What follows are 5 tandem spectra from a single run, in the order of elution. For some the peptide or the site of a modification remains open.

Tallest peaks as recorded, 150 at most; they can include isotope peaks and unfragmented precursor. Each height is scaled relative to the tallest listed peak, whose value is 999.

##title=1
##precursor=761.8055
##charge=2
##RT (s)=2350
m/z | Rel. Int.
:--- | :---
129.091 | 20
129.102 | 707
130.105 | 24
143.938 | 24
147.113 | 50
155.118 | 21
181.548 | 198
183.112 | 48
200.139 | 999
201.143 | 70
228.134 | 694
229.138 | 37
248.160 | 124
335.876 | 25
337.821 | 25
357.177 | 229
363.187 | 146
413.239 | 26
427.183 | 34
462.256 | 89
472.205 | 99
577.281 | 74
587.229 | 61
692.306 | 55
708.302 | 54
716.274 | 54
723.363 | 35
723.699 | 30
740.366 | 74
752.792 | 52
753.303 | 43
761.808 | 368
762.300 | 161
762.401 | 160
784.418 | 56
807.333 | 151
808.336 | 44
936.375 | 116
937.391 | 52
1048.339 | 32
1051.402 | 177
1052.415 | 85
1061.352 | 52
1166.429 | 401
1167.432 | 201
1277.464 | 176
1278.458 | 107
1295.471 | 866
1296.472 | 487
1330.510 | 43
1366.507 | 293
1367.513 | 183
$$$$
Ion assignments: y1 +K = 147.11, y2 +T = 248.16, y3 +D = 363.19, y4 +V = 462.26, y5 +D = 577.28, y6 +D = 692.31, y7 +D = 807.33, y8 +E = 936.38, y9 +D = 1051.40, y10 +D = 1166.43, y11 +E = 1295.47, y12 +A = 1366.51, b2 +[+57.0215]-VA = 228.13, b3 +E = 357.18, b4 +D = 472.21, b5 +D = 587.23, b6 +E = 716.27, b9 +DDD = 1061.35, y11-18 = 1277.46, a1 = 129.10, a2 = 200.14, parent-18^2 = 752.79, parent^2 = 761.81, a1 isotope = 130.11, a2 isotope = 201.14, b2 isotope = 229.14, y7 isotope = 808.34, y10 isotope = 1167.43, y11-18 isotope = 1278.46, y11 isotope = 1296.47, y12 isotope = 1367.51
What it could be:
1) [+57.0215]-VAEDDEDDDVDTK	0.85
Molecular formula: C59H91N15O32 | Observed mass: 1521.596 Da

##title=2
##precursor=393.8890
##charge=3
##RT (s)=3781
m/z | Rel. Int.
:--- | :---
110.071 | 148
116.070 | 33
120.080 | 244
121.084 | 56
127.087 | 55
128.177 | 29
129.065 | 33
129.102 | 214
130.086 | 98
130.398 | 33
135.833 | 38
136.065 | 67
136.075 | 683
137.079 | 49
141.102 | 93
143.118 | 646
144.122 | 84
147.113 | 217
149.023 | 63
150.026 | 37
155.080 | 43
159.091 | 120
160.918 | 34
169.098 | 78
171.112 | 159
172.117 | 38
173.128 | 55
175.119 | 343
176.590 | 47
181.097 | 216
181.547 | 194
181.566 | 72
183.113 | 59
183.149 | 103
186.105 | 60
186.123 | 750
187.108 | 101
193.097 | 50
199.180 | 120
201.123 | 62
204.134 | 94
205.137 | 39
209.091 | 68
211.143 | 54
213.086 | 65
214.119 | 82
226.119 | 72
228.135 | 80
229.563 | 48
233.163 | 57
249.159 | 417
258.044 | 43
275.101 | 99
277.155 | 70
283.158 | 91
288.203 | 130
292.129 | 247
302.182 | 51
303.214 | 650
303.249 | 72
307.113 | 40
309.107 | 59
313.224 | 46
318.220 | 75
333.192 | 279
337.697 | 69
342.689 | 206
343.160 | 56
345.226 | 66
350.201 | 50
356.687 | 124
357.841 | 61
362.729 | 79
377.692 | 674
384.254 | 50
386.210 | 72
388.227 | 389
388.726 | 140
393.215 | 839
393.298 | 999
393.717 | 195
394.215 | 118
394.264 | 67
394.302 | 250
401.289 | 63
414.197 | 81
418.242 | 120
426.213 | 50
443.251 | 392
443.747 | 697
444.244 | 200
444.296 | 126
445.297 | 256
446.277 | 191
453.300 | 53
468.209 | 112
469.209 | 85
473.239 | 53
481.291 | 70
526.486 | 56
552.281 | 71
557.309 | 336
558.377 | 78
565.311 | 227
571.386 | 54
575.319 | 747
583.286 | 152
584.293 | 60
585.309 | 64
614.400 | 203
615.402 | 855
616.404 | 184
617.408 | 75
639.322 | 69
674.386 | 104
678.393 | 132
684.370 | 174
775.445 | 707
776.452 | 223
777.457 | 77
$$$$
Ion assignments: y1 +R = 175.12, y2 +K = 303.21, y3 +D = 418.24, y4 +F = 565.31, y4^2 = 283.16, y5 +L = 678.39, y6 +P = 775.45, y6^2 = 388.23, b2 +LY = 277.16, y7-18^2 = 443.25, y7-17^2 = 443.75, a2 = 249.16, internal-PLFD = 473.24, imm F = 120.08, imm Y = 136.08, imm F isotope = 121.08, imm Y isotope = 137.08, y6^2 isotope = 388.73, y7-17^2 isotope = 444.24, y6 isotope = 776.45, y6 2nd isotope = 777.46
What it could be:
1) LYQPLFDKR	0.99
Molecular formula: C56H86N14O14 | Observed mass: 1178.645 Da | Peptide ends: one end was not made by the enzyme

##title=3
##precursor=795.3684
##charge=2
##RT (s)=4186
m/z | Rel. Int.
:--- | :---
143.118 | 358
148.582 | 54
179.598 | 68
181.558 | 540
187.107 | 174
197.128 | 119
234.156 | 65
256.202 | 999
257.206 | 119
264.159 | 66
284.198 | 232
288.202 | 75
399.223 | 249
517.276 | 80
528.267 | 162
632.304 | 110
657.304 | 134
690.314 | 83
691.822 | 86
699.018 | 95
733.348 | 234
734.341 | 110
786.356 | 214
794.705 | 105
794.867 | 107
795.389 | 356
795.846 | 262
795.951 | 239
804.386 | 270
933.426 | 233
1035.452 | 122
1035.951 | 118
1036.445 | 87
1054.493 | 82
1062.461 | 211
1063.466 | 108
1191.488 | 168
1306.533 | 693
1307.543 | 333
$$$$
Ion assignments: y2 +LR = 288.20, y4 +ND = 517.28, y5 +D = 632.30, y6 +T = 733.35, y7 +A = 804.39, y8 +E = 933.43, y9 +E = 1062.46, y11 +DE = 1306.53, b2 +[+57.0215]-LL = 284.20, b3 +D = 399.22, b4 +E = 528.27, b5 +E = 657.30, b6 +E = 786.36, a1 = 143.12, a2 = 256.20, a2 isotope = 257.21, y9 isotope = 1063.47, y11 isotope = 1307.54
What it could be:
1) [+57.0215]-LLDEEEATDNDLR	0.75
Observed mass: 1588.722 Da

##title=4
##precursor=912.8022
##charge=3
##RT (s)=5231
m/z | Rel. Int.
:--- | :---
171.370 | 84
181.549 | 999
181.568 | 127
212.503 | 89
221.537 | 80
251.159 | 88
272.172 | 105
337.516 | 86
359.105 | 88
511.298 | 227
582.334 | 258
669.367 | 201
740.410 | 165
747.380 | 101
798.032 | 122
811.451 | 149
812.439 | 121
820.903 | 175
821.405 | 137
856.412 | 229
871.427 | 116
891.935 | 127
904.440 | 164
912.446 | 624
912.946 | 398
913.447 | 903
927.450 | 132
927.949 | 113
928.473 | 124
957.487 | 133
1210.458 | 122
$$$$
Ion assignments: y2 +PR = 272.17, y5 +PAA = 511.30, y6 +A = 582.33, y7 +S = 669.37, y8 +A = 740.41, y9 +A = 811.45, b10 = 957.49
What it could be:
1) FAAPVSGAQQPSASAGAAAAAAAAASAPAAPR with an M+1 precursor	0.60
Observed mass: 2735.385 Da (M+1 peak)

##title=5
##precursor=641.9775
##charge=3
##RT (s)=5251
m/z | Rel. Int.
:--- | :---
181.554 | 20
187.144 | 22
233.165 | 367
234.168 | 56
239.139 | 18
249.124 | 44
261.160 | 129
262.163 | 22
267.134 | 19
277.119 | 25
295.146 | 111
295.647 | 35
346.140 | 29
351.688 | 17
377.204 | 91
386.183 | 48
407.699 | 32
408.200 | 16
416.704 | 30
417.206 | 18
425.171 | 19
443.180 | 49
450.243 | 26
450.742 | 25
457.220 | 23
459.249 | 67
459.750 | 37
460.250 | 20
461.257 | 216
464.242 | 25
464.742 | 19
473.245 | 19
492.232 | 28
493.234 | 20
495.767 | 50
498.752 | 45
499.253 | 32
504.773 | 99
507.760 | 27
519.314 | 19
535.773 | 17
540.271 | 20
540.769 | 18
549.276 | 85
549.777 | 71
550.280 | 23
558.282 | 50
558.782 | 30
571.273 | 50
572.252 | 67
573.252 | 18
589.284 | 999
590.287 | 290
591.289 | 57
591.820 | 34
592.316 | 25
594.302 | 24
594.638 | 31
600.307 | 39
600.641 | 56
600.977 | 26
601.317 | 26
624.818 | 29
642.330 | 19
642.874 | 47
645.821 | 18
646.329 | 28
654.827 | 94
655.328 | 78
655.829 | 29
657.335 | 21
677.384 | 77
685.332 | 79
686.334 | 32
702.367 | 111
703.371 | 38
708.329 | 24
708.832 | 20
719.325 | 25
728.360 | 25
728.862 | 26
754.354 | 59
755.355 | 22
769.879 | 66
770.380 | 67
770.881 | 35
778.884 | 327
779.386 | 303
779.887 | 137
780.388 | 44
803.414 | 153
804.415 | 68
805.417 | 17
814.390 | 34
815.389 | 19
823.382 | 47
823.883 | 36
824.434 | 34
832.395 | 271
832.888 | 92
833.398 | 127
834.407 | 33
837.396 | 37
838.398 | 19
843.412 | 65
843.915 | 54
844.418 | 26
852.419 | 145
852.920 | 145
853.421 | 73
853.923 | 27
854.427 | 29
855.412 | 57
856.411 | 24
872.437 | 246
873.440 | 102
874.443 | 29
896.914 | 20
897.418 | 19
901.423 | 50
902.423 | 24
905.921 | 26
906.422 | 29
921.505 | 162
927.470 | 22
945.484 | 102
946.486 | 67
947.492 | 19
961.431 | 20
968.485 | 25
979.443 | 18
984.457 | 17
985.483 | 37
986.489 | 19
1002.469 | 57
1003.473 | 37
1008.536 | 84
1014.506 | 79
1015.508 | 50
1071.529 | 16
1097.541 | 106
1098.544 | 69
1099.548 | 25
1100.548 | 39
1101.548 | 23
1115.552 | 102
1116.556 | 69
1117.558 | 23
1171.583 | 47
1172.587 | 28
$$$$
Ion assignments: nothing assigned
What it could be: unassigned
Observed mass: 1922.911 Da

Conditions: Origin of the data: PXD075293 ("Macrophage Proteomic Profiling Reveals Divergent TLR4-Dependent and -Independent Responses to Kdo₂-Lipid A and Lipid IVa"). The analysed material came from Mus musculus. The sample: strain: immortalized bone-marrow-derived macrophages (iBMDM); material: cells; genotype: wild type; treatment: Pam3CSK4 priming then transfected Kdo2-lipid A (double stimulation); time: 6 h priming then 24 h transfection. Protease used: trypsin. Acquisition details: instrument LTQ Orbitrap Elite, fragmentation HCD.